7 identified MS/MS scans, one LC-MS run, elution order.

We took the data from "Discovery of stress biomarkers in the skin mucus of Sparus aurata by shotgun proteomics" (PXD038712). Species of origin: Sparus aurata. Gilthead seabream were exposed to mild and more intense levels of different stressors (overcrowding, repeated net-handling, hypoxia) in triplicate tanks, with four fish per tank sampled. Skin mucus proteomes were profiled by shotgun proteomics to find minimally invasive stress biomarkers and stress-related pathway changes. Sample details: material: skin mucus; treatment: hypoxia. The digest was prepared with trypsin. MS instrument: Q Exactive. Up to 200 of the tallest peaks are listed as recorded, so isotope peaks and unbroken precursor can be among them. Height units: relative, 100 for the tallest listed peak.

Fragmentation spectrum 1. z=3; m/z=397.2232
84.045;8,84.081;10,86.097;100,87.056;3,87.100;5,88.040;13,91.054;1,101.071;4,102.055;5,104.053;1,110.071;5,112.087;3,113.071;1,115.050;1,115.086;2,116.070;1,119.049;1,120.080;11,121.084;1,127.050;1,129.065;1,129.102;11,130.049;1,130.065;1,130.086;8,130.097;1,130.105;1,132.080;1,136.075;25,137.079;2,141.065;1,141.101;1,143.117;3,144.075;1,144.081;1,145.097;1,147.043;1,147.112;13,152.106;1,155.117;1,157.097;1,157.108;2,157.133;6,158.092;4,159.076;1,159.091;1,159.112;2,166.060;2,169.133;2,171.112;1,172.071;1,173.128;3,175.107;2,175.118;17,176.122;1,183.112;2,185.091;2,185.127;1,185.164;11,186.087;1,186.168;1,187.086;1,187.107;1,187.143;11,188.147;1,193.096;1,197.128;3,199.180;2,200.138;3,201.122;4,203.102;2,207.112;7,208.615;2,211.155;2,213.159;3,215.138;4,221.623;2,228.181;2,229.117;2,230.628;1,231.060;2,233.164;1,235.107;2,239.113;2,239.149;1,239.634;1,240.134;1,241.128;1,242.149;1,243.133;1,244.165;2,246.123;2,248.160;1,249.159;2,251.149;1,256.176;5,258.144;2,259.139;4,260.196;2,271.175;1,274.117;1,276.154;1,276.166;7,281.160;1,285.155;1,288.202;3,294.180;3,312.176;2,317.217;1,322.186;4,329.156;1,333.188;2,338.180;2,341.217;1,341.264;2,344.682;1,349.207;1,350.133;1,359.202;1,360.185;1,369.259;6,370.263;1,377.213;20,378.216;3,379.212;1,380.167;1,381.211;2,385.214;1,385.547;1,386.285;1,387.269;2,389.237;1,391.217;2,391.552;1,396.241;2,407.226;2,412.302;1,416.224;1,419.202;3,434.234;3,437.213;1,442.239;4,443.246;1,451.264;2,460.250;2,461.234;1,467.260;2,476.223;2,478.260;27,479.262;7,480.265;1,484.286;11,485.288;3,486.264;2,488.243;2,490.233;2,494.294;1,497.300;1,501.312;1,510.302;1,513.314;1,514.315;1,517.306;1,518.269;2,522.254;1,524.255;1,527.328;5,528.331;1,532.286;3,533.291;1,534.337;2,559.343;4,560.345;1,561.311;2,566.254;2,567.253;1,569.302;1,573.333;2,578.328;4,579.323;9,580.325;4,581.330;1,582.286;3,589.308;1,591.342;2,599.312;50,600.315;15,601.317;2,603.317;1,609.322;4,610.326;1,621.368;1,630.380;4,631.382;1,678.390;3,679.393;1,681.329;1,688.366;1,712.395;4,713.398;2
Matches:
1. RVLDDLTTTR (99%)
PTMs: none; Chemical formula: C49H88N16O18; Bonds covered: 8 of 9; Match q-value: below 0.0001; Precursor neutral mass: 1188.648 Da
Ion assignments: 175.118 y1 +R, 276.166 y2 +T, 377.213 y3 +T, 478.260 y4 +T, 239.634 y4++, 591.342 y5 +L, 256.176 b2 +RV, 369.259 b3 +L, 484.286 b4 +D, 599.312 b5 +D, 712.395 b6 +L, 407.226 b7++ +T, 157.108 y1-H2O, 158.092 y1-NH3, 259.139 y2-NH3, 359.202 y3-H2O, 360.185 y3-NH3, 460.250 y4-H2O, 461.234 y4-NH3, 230.628 y4-H2O++, 573.333 y5-H2O, 688.366 y6-H2O, 344.682 y6-H2O++, 239.149 b2-NH3, 120.080 b2-NH3++, 467.260 b4-NH3, 582.286 b5-NH3, 228.181 a2, 341.264 a3, 391.217 precursor-H2O+++, 175.107 internal TT-CO, 185.091 internal TT-H2O, 185.164 internal VL-CO, 187.143 internal LT-CO, 197.128 internal LT-H2O, 201.122 internal LD-CO, 203.102 internal TT, 213.159 internal VL, 215.138 internal LT, 229.117 internal LD, 231.060 internal DD, 86.097 imm. L/I, 88.040 imm. D, 112.087 imm. R-NH3, 87.100 imm. L/I isotope, 176.122 y1 isotope, 186.168 internal VL-CO isotope, 188.147 internal LT-CO isotope, 370.263 b3 isotope, 378.216 y3 isotope, 391.552 precursor-H2O+++ isotope, 479.262 y4 isotope, 480.265 y4 2nd isotope, 485.288 b4 isotope, 600.315 b5 isotope, 601.317 b5 2nd isotope, 713.398 b6 isotope

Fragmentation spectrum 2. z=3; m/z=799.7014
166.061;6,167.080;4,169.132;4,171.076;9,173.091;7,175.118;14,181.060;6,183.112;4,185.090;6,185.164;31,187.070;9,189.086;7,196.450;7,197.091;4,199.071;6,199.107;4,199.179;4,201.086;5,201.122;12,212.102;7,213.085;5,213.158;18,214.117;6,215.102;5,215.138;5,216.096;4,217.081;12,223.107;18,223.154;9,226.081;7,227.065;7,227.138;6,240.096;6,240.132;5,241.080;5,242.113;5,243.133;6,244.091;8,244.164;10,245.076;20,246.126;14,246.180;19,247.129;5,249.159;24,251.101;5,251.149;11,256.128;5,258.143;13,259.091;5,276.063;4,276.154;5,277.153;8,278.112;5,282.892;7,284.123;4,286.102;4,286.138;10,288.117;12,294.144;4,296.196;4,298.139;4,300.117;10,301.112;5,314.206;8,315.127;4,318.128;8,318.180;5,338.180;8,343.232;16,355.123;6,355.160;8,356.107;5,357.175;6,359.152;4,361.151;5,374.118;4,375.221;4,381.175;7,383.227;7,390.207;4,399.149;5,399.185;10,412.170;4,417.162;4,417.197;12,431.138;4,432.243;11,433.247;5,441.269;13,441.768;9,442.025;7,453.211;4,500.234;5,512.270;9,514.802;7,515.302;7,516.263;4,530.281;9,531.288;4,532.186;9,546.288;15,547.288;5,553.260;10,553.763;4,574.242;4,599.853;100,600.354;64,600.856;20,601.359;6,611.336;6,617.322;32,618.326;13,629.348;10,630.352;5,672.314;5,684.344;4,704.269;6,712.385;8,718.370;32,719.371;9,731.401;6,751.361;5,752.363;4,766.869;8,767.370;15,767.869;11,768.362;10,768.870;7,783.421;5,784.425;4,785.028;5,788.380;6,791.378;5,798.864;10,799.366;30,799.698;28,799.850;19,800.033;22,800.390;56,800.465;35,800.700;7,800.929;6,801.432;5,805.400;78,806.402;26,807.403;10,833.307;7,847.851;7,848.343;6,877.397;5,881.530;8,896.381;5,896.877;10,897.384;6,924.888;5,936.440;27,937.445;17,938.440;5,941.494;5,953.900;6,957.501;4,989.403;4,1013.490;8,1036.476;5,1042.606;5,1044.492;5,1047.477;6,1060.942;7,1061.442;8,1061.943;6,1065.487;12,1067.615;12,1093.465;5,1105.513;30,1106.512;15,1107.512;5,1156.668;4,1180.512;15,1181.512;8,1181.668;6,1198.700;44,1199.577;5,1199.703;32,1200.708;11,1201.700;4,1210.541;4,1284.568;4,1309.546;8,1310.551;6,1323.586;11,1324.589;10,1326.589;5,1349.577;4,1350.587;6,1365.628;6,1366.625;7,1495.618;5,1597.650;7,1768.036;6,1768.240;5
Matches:
1. IVTSEVTATGEEDEMSTANGEVK (99%)
PTMs: none; Chemical formula: C97H161N25O43S; Bonds covered: 16 of 22; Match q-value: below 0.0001; Precursor neutral mass: 2396.082 Da
Ion assignments: 246.180 y2 +VK, 375.221 y3 +E, 432.243 y4 +G, 546.288 y5 +N, 617.322 y6 +A, 718.370 y7 +T, 805.400 y8 +S, 936.440 y9 +M, 1065.487 y10 +E, 1180.512 y11 +D, 1309.546 y12 +E, 1495.618 y14 +GE, 213.158 b2 +IV, 314.206 b3 +T, 530.281 b5 +SE, 629.348 b6 +V, 788.380 y8-NH3, 1047.477 y10-H2O, 296.196 b3-H2O, 383.227 b4-H2O, 512.270 b5-H2O, 611.336 b6-H2O, 712.385 b7-H2O, 783.421 b8-H2O, 941.494 b10-H2O, 1199.577 b12-H2O, 185.164 a2, 799.698 precursor+++, 286.138 internal GEV, 288.117 internal TGE, 300.117 internal TSE-H2O, 301.112 internal NGE, 318.128 internal TSE, 356.107 internal EED-H2O, 359.152 internal ATGE, 374.118 internal EED, 417.162 internal TGEE, 417.197 internal VTSE, 431.138 internal GEED, 433.247 y4 isotope, 531.288 b5 isotope, 547.288 y5 isotope, 618.326 y6 isotope, 630.352 b6 isotope, 719.371 y7 isotope, 784.425 b8-H2O isotope, 800.033 precursor+++ isotope, 806.402 y8 isotope, 807.403 y8 2nd isotope, 937.445 y9 isotope, 938.440 y9 2nd isotope, 1181.512 y11 isotope, 1310.551 y12 isotope

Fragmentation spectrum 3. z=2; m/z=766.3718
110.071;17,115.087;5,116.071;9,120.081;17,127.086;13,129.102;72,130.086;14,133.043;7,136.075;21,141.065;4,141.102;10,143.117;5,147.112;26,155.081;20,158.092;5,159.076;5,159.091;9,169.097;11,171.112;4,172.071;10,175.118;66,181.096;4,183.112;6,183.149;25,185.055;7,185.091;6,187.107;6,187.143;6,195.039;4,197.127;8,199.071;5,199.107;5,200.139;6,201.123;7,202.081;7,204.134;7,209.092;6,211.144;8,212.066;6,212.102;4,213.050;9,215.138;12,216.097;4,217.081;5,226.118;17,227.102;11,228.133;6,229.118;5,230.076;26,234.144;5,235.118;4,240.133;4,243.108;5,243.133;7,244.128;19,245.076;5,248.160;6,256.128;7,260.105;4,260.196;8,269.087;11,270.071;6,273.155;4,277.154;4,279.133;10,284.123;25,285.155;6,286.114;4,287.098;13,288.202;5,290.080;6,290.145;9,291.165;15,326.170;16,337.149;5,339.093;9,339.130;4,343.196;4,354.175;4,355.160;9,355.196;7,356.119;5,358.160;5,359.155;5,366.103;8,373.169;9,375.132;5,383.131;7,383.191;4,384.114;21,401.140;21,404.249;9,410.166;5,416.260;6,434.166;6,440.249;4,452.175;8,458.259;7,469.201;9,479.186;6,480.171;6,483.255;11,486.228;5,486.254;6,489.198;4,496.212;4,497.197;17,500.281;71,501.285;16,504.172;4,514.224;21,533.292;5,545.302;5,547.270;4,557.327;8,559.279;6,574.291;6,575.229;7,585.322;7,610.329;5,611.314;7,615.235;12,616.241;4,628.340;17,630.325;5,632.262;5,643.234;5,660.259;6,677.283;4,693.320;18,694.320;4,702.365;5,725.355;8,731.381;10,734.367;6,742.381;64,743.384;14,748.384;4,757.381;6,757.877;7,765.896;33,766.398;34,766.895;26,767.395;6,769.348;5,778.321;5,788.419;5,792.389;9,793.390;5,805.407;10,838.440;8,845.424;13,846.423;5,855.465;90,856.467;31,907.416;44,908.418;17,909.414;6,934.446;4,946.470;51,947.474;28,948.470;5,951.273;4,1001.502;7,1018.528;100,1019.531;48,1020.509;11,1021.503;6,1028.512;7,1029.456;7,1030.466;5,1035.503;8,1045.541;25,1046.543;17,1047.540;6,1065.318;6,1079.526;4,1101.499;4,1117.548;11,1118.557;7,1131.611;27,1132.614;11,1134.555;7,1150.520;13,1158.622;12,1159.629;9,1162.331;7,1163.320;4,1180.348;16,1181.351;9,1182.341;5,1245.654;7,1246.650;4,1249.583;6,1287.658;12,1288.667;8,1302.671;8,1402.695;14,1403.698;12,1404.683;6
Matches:
1. DNGNLYLNQPLDR (90%)
PTMs: none; Chemical formula: C65H102N20O23; Bonds covered: 10 of 12; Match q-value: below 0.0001; Precursor neutral mass: 1530.729 Da
Ion assignments: 175.118 y1 +R, 290.145 y2 +D, 500.281 y4 +PL, 628.340 y5 +Q, 742.381 y6 +N, 855.465 y7 +L, 1018.528 y8 +Y, 1131.611 y9 +L, 1245.654 y10 +N, 1302.671 y11 +G, 230.076 b2 +DN, 287.098 b3 +G, 401.140 b4 +N, 514.224 b5 +L, 677.283 b6 +Y, 158.092 y1-NH3, 483.255 y4-NH3, 610.329 y5-H2O, 611.314 y5-NH3, 725.355 y6-NH3, 838.440 y7-NH3, 1001.502 y8-NH3, 212.066 b2-H2O, 213.050 b2-NH3, 269.087 b3-H2O, 270.071 b3-NH3, 383.131 b4-H2O, 384.114 b4-NH3, 496.212 b5-H2O, 497.197 b5-NH3, 660.259 b6-NH3, 202.081 a2, 486.228 a5, 172.071 internal NG, 183.149 internal PL-CO, 200.139 internal NL-CO, 201.123 internal LD-CO, 211.144 internal PL, 226.118 internal QP, 228.133 internal NL, 229.118 internal LD, 243.108 internal NQ, 277.154 internal LY, 285.155 internal GNL, 286.114 internal NGN, 326.170 internal PLD, 136.075 imm. Y, 501.285 y4 isotope, 743.384 y6 isotope, 856.467 y7 isotope, 1019.531 y8 isotope, 1132.614 y9 isotope, 1246.650 y10 isotope

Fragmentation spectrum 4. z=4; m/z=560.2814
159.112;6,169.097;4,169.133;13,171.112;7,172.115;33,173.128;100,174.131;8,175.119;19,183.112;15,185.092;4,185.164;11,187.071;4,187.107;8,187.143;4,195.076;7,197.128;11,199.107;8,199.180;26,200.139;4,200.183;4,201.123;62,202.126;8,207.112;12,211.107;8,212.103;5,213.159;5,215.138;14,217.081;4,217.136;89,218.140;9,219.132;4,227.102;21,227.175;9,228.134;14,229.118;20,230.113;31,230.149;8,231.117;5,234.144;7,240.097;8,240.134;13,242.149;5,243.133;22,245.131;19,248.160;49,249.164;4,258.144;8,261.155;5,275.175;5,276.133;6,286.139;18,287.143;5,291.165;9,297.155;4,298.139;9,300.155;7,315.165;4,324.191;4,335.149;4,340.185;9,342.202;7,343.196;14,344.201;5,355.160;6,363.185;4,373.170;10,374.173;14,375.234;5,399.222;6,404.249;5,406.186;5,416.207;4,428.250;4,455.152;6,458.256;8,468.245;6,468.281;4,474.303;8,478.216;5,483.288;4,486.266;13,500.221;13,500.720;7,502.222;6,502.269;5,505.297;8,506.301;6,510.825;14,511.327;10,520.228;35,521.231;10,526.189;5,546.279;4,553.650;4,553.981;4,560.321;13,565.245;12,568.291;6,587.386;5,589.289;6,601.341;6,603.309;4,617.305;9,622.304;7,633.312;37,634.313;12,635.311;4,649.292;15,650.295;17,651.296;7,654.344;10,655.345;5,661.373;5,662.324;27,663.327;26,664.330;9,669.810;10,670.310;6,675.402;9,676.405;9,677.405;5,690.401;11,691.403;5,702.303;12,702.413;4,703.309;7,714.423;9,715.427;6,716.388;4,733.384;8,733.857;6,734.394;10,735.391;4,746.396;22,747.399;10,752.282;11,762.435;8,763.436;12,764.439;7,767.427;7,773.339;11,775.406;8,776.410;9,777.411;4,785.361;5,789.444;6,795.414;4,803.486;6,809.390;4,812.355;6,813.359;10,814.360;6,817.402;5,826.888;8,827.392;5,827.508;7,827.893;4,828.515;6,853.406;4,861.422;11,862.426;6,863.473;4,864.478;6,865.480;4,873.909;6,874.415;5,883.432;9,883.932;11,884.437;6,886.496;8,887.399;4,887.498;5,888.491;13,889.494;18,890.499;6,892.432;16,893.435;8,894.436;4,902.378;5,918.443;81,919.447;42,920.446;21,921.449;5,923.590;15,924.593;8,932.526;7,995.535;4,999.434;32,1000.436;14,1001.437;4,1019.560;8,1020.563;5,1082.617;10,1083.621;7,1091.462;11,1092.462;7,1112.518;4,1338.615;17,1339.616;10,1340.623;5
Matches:
1. MLEVLGEKPELPEAHSDDTK (99%)
PTMs: none; Chemical formula: C96H156N24O35S; Bonds covered: 15 of 19; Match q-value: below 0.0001; Precursor neutral mass: 2237.096 Da
Ion assignments: 248.160 y2 +TK, 363.185 y3 +D, 478.216 y4 +D, 565.245 y5 +S, 702.303 y6 +H, 773.339 y7 +A, 902.378 y8 +E, 999.434 y9 +P, 500.221 y9++, 1112.518 y10 +L, 1338.615 y12 +PE, 669.810 y12++, 733.857 y13++ +K, 826.888 y15++ +GE, 883.432 y16++ +L, 589.289 y16+++, 245.131 b2 +ML, 374.173 b3 +E, 733.384 b13++, 230.149 y2-H2O, 217.136 a2, 297.155 internal GEK-H2O, 298.139 internal PEA, 300.155 internal LGE, 315.165 internal GEK, 324.191 internal LEV-H2O, 340.185 internal PEL, 342.202 internal LEV, 399.222 internal EVLG, 428.250 internal LGEK, 455.152 internal HSDD, 468.281 internal KPEL, 218.140 a2 isotope, 249.164 y2 isotope, 500.720 y9++ isotope, 670.310 y12++ isotope, 703.309 y6 isotope, 827.392 y15++ isotope, 827.893 y15++ 2nd isotope, 883.932 y16++ isotope, 884.437 y16++ 2nd isotope, 1000.436 y9 isotope, 1001.437 y9 2nd isotope, 1339.616 y12 isotope, 1340.623 y12 2nd isotope

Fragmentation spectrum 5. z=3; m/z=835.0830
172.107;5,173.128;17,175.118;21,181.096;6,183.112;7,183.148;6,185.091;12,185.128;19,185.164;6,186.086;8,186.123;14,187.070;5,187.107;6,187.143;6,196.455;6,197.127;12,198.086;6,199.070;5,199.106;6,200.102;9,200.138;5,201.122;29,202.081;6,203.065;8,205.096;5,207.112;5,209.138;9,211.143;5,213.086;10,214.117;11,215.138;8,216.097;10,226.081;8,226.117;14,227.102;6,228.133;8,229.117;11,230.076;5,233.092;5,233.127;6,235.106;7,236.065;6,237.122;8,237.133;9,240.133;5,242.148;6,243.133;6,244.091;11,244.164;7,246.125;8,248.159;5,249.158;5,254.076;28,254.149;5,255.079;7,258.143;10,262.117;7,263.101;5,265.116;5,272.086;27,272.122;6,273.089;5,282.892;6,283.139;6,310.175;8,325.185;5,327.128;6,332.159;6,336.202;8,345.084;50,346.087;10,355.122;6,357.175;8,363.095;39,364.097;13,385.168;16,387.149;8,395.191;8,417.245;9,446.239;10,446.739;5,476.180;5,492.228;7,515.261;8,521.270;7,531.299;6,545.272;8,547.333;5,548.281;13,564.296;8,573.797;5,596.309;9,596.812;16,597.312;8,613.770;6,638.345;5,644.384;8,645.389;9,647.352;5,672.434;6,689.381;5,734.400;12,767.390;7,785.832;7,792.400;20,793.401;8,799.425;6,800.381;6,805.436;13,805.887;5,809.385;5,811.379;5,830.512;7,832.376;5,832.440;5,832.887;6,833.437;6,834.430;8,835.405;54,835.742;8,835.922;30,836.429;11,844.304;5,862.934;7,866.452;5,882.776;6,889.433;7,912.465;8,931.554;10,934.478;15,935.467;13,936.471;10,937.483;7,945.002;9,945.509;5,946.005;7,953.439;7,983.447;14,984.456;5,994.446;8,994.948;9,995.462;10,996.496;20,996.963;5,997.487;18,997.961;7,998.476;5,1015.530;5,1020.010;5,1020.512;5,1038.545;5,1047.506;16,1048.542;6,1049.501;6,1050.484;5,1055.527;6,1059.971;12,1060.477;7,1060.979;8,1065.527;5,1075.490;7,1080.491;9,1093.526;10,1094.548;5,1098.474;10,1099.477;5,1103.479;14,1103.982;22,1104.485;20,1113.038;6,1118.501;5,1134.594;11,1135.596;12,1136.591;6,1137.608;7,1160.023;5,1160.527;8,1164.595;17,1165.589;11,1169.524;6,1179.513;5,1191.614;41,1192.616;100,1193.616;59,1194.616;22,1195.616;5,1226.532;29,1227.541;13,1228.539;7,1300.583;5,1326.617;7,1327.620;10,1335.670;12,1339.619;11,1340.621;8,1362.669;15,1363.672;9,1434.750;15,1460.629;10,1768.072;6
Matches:
1. RFPYVEVSSVLGADSSYDNNRK (90%)
PTMs: none; Chemical formula: C109H167N31O37; Bonds covered: 11 of 21; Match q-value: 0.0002; Precursor neutral mass: 2502.227 Da
Ion assignments: 531.299 y4, 809.385 y6 +YD, 983.447 y8 +SS, 492.228 y8++, 1098.474 y9 +D, 1169.524 y10 +A, 1226.532 y11 +G, 613.770 y11++, 1339.619 y12 +L, 564.296 b4, 792.400 b6 +VE, 446.239 b7++ +V, 1065.527 b9 +SS, 1164.595 b10 +V, 573.797 b10-H2O++, 446.739 b7++ isotope, 793.401 b6 isotope, 984.456 y8 isotope, 1099.477 y9 isotope, 1165.589 b10 isotope, 1227.541 y11 isotope, 1228.539 y11 2nd isotope, 1340.621 y12 isotope

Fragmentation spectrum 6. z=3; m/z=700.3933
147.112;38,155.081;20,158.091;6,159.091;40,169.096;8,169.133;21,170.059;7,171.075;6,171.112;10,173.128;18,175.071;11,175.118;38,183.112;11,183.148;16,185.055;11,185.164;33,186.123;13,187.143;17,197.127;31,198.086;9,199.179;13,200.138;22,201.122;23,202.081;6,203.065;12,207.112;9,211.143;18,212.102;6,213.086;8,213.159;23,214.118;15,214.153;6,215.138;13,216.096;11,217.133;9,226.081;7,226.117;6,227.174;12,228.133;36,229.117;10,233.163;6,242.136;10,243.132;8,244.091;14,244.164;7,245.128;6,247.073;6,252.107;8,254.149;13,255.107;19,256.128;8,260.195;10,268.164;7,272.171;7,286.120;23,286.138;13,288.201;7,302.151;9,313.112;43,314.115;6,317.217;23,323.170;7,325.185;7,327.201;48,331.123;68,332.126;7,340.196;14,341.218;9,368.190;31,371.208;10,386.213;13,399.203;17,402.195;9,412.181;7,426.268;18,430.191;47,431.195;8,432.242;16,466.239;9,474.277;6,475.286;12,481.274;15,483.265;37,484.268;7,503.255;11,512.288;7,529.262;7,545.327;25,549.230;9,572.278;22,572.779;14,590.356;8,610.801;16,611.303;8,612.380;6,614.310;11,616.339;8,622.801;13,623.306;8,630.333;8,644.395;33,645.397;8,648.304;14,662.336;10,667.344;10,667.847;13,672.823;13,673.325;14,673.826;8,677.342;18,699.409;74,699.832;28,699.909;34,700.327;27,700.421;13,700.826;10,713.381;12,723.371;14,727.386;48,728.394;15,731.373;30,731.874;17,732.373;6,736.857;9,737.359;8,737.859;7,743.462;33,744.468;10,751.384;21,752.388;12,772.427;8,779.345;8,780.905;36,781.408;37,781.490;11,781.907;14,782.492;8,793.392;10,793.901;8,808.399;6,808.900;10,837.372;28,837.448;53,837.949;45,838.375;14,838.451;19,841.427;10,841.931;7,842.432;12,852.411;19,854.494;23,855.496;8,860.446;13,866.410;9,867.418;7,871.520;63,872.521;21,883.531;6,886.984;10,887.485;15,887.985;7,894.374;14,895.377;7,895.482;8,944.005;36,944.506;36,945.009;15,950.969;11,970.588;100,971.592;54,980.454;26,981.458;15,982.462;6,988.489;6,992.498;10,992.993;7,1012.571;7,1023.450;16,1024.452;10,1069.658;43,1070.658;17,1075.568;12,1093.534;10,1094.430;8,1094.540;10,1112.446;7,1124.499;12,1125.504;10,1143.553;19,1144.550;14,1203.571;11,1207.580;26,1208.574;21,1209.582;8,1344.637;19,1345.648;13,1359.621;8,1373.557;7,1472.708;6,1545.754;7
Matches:
1. LVNVLVQLPLSGDREFSGR (99%)
PTMs: none; Chemical formula: C93H155N27O28; Bonds covered: 11 of 18; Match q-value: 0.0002; Precursor neutral mass: 2098.158 Da
Ion assignments: 175.118 y1 +R, 466.239 y4 +FSG, 751.384 y6 +RE, 866.410 y7 +D, 610.801 y11++, 667.344 y12++ +L, 731.373 y13++ +Q, 780.905 y14++ +V, 837.448 y15++ +L, 886.984 y16++ +V, 944.005 y17++ +N, 213.159 b2 +LV, 327.201 b3 +N, 426.268 b4 +V, 158.091 y1-NH3, 1203.571 y11-NH3, 185.164 a2, 611.303 y11++ isotope, 667.847 y12++ isotope, 731.874 y13++ isotope, 732.373 y13++ 2nd isotope, 752.388 y6 isotope, 781.408 y14++ isotope, 781.907 y14++ 2nd isotope, 837.949 y15++ isotope, 838.451 y15++ 2nd isotope, 867.418 y7 isotope, 887.485 y16++ isotope, 887.985 y16++ 2nd isotope, 944.506 y17++ isotope, 945.009 y17++ 2nd isotope
Looks chimeric with: SSVLEALSGVALPR [z=2] - 175.071 b2, 272.171 y2, 612.380 y6, 699.409 y7, 883.531 y9, 1012.571 y10

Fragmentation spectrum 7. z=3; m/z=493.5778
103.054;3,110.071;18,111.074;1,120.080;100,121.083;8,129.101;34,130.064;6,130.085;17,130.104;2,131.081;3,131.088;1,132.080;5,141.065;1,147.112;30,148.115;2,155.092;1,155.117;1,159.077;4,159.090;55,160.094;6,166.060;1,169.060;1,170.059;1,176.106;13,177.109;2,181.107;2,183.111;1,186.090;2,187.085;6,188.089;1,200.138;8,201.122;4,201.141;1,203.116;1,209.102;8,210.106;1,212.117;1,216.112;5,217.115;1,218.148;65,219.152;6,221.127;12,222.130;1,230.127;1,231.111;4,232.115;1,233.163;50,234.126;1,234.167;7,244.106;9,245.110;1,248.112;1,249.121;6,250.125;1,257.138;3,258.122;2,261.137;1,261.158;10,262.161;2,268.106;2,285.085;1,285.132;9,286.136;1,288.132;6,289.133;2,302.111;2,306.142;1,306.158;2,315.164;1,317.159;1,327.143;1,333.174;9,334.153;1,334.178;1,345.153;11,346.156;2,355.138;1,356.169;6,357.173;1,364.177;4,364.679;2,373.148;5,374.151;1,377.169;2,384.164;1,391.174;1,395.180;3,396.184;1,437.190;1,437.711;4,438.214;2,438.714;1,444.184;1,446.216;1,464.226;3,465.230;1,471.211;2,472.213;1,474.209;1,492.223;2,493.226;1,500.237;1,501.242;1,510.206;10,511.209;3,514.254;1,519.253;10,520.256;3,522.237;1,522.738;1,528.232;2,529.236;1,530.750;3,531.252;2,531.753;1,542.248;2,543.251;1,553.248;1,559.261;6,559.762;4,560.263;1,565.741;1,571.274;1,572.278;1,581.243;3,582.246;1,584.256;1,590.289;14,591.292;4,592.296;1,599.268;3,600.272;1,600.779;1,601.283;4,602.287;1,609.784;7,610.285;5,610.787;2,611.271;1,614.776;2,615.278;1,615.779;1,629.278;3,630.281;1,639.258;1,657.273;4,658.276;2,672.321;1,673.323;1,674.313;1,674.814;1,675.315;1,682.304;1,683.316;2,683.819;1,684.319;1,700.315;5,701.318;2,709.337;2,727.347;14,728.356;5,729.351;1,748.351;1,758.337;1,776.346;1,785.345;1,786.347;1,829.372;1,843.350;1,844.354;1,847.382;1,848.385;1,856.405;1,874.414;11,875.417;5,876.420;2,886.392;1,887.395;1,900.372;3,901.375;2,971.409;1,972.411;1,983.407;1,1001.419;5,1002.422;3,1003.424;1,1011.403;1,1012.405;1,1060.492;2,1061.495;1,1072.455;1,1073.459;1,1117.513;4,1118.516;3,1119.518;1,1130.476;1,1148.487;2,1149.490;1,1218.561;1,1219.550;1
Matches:
1. IFTGWFHAWDAK (99%)
PTMs: none; Chemical formula: C74H95N17O16; Bonds covered: 11 of 11; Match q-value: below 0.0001; Precursor neutral mass: 1477.712 Da
Ion assignments: 147.112 y1 +K, 218.148 y2 +A, 333.174 y3 +D, 519.253 y4 +W, 590.289 y5 +A, 727.347 y6 +H, 364.177 y6++, 874.414 y7 +F, 437.711 y7++, 1060.492 y8 +W, 530.750 y8++, 1117.513 y9 +G, 559.261 y9++, 1218.561 y10 +T, 609.784 y10++, 683.316 y11++ +F, 261.158 b2 +IF, 129.101 y1-H2O, 130.085 y1-NH3, 200.138 y2-H2O, 201.122 y2-NH3, 315.164 y3-H2O, 501.242 y4-H2O, 709.337 y6-H2O, 856.405 y7-H2O, 522.237 y8-NH3++, 674.313 y11-H2O++, 233.163 a2, 131.081 internal TG-CO, 141.065 internal TG-H2O, 159.077 internal TG, 181.107 internal HA-CO, 209.102 internal HA, 216.112 internal GW-CO, 221.127 internal FT-CO, 230.127 internal AW-CO, 231.111 internal FT-H2O, 244.106 internal GW, 249.121 internal FT, 257.138 internal FH-CO, 258.122 internal AW, 285.132 internal FH, 288.132 internal FTG-H2O, 302.111 internal WD, 306.142 internal FTG, 306.158 internal WF-CO, 327.143 internal TGW-H2O, 334.153 internal WF, 345.153 internal TGW, 356.169 internal FHA, 373.148 internal AWD, 391.174 internal GWF, 395.180 internal HAW, 444.184 internal AWDA, 471.211 internal WFH, 492.223 internal FTGW, 510.206 internal HAWD, 528.232 internal GWFH, 542.248 internal WFHA, 110.071 imm. H, 120.080 imm. F, 159.090 imm. W, 111.074 imm. H isotope, 121.083 imm. F isotope, 130.104 y1-H2O isotope, 131.088 y1-NH3 isotope, 148.115 y1 isotope, 160.094 imm. W isotope, 201.141 y2-H2O isotope, 210.106 internal HA isotope, 217.115 internal GW-CO isotope, 219.152 y2 isotope, 222.130 internal FT-CO isotope, 232.115 internal FT-H2O isotope, 234.167 a2 isotope, 245.110 internal GW isotope, 250.125 internal FT isotope, 262.161 b2 isotope, 286.136 internal FH isotope, 289.133 internal FTG-H2O isotope, 334.178 y3 isotope, 346.156 internal TGW isotope, 357.173 internal FHA isotope, 364.679 y6++ isotope, 374.151 internal AWD isotope, 396.184 internal HAW isotope, 438.214 y7++ isotope, 438.714 y7++ 2nd isotope, 472.213 internal WFH isotope, 493.226 internal FTGW isotope, 511.209 internal HAWD isotope, 520.256 y4 isotope, 522.738 y8-NH3++ isotope, 529.236 internal GWFH isotope, 531.252 y8++ isotope, 531.753 y8++ 2nd isotope, 543.251 internal WFHA isotope, 559.762 y9++ isotope, 560.263 y9++ 2nd isotope, 591.292 y5 isotope, 592.296 y5 2nd isotope, 610.285 y10++ isotope, 610.787 y10++ 2nd isotope, 674.814 y11-H2O++ isotope, 675.315 y11-H2O++ 2nd isotope, 683.819 y11++ isotope, 684.319 y11++ 2nd isotope, 728.356 y6 isotope, 875.417 y7 isotope, 876.420 y7 2nd isotope, 1061.495 y8 isotope, 1118.516 y9 isotope, 1119.518 y9 2nd isotope